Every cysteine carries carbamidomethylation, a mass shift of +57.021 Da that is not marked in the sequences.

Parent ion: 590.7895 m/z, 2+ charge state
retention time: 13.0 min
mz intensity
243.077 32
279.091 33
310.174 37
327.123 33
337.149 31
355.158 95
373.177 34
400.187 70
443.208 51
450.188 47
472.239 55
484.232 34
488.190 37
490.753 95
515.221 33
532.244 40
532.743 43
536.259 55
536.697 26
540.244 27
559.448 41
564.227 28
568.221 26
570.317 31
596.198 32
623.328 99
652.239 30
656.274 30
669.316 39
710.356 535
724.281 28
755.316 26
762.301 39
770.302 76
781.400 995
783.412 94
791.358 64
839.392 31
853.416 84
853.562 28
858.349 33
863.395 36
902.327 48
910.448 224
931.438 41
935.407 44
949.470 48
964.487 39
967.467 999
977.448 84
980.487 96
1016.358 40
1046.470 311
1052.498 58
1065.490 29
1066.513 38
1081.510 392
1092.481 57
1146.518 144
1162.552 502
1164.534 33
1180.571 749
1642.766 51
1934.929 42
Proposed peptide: VNGEASEALYK
Probability correct: 0.99
Modifications: none | Calculated mass: 1179.5772 Da | Precursor error: -10.8 ppm | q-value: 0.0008 | Protein: Fatty acid synthase subunit alpha (PDIGIT_LOCUS13350, A0A9W4UQV6) | Location: 943-953 | Organism: Periconia digitata | Neutral mass: 1179.564 Da | Cleavage: one end was not made by the enzyme | Stretches of unproven order: E7-L9, Y10-K11
Labelled peaks:
ion	m/z
y2	310.174
b4	400.187
y9²⁺	484.232
y10-H2O²⁺	532.244
y10-NH3²⁺	532.743
b6-H2O	540.244
y5	623.328
y6	710.356
y7	781.400
b9-H2O	853.416
y8	910.448
y9-H2O	949.470
y9	967.467
y10	1081.510
prec	1180.571

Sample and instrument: Sample: Periconia digitata. Experimental condition: strain: Y3 (CNCM I-4278); material: mycelium. Digestion of the proteins employed trypsin. Instrument = timsTOF Pro.